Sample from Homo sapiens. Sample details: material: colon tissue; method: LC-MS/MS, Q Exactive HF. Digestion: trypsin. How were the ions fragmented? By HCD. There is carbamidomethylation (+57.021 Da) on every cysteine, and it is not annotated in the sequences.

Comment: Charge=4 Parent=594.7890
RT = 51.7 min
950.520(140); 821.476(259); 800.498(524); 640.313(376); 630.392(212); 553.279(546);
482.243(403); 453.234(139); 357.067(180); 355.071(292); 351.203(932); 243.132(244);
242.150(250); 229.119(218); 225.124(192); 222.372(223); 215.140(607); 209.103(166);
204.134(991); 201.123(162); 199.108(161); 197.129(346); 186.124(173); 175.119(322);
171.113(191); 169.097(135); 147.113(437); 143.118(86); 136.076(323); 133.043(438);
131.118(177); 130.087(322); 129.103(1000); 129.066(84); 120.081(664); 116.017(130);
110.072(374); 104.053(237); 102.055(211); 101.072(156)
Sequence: ELLDLHKQPTSEANCSAMFGK, 90%
Chemical formula: C101H162N28O34S2; Calculated monoisotopic mass: 2375.1250 Da; Intensity explained: 70%; From protein: Sister chromatid cohesion protein PDS5 homolog A (PDS5A, Q29RF7); Order not fixed by the main ion series: E1-L2, L3-C15
Labelled peaks:
950.520(140) ?; 821.476(259) ?; 800.498(524) ?; 640.313(376) y6; 630.392(212) ?; 553.279(546) y5;
482.243(403) y4; 453.234(139) b4-H2O; 357.067(180) ?; 355.071(292) ?; 351.203(932) y3; 243.132(244) b2;
242.150(250) ?; 229.119(218) internal LD; 225.124(192) b2-H2O; 222.372(223) ?; 215.140(607) a2; 209.103(166) ?;
204.134(991) y2; 201.123(162) internal LD-CO; 199.108(161) internal PT; 197.129(346) ?; 186.124(173) y2-H2O; 175.119(322) ?;
171.113(191) internal PT-CO; 169.097(135) ?; 147.113(437) y1; 143.118(86) ?; 136.076(323) ?; 133.043(438) immonium C(cam);
131.118(177) ?; 130.087(322) y1-NH3; 129.103(1000) y1-H2O; 129.066(84) ?; 120.081(664) immonium F; 116.017(130) ?;
110.072(374) immonium H; 104.053(237) immonium M; 102.055(211) a1; 101.072(156) immonium Q